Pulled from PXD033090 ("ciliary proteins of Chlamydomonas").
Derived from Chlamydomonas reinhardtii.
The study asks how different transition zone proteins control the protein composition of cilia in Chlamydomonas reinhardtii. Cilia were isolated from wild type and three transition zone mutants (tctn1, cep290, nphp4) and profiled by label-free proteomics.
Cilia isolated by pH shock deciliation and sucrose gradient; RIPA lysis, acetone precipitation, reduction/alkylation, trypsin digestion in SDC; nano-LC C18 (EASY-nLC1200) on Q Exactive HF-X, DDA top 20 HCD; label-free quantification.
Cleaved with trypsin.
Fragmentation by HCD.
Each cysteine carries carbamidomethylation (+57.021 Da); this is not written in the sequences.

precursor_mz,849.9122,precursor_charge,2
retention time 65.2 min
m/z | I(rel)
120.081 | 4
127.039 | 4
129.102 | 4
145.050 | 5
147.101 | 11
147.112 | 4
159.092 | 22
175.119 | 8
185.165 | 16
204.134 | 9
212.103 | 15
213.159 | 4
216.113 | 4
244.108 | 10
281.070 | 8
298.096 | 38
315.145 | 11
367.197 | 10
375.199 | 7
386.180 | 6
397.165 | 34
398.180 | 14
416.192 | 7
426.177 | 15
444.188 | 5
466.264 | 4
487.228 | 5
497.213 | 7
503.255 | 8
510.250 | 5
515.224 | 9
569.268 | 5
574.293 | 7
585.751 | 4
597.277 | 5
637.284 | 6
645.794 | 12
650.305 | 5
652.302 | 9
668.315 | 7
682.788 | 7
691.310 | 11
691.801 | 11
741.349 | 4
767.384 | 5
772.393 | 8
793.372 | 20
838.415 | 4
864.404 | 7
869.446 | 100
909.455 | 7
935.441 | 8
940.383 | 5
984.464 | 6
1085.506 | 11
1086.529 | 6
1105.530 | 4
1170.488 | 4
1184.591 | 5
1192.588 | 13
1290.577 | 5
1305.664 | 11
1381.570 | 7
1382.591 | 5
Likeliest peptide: EAGWAVTDPPTAGAGGGGK
How sure: 0.99
PTMs: none
Chemical formula: C73H111N21O26
Error: +5.3 ppm
Cleavages seen: 11 of 18
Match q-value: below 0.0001
Source protein: Cilia- and flagella-associated protein 74 (CFAP74, D4P3R7)
Observed mass: 1697.810 Da
Order taken from the database: E1-W4, P10-T11, G13-A14
Peaks accounted for:
ion	m/z
y11	869.446
immonium W	159.092
b4-H2O	426.177
int(AGW)	315.145
y13	1085.506
int(PPTA)	367.197
y2	204.134
b5	515.224
y7	503.255
y10	772.393
a4	416.192
b5-H2O	497.213
y5	375.199
y8	574.293
int(AGWA)	386.180
y12	984.464
y14	1184.591
b4	444.188
a5	487.228
y1	147.112
y17-NH3++	741.349
y1-H2O	129.102